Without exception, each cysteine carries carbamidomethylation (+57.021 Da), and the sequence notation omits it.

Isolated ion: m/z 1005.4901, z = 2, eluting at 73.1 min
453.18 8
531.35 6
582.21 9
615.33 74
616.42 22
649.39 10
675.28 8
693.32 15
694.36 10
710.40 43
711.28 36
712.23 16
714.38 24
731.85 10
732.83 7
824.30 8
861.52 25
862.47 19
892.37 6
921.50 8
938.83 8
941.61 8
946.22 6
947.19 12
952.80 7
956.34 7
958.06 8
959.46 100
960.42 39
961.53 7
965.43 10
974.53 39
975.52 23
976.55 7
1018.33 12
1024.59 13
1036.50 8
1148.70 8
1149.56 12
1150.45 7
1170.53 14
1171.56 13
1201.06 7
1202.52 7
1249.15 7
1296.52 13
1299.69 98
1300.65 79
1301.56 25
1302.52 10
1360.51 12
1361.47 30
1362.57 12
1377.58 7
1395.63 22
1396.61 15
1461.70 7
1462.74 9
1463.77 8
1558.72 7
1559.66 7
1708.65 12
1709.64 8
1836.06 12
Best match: SN(+0.98)SEEYPDILFVPTLER
Chance of being right: 0.90
Alternative assignments: none in contention
Modifications: deamidation on N2
Molecular formula: C90H136N20O32
Precursor mass error: +1.3 ppm
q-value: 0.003
Source protein: Uncharacterized protein (TCDM_10537, V5D2Y5)
Protein positions: 278-294
Organism: Trypanosoma cruzi
Residues whose order the peaks leave open: S1-E5, D8-I9, P13-R17
Explained peaks: 615.33 y5; 714.38 y6; 861.52 y7; 974.53 y8; 1202.52 y10; 1299.69 y11; 1462.74 y12; 731.85 y12++; 1036.50 b9; 1149.56 b10; 1296.52 b11; 1395.63 b12; 693.32 b6-H2O; 1018.33 b9-H2O; 1377.58 b12-H2O; 616.42 y5 isotope; 975.52 y8 isotope; 1150.45 b10 isotope; 1300.65 y11 isotope; 1396.61 b12 isotope; 1463.77 y12 isotope

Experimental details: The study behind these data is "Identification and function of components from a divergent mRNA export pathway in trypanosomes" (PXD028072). The sample derives from Trypanosoma cruzi Dm28c. Sample conditions: strain: Dm28c; genotype: wild type. Proteolysis: trypsin. The experiment used LTQ Orbitrap XL ETD as its mass spectrometer. Fragment tolerance: 0.5 m/z.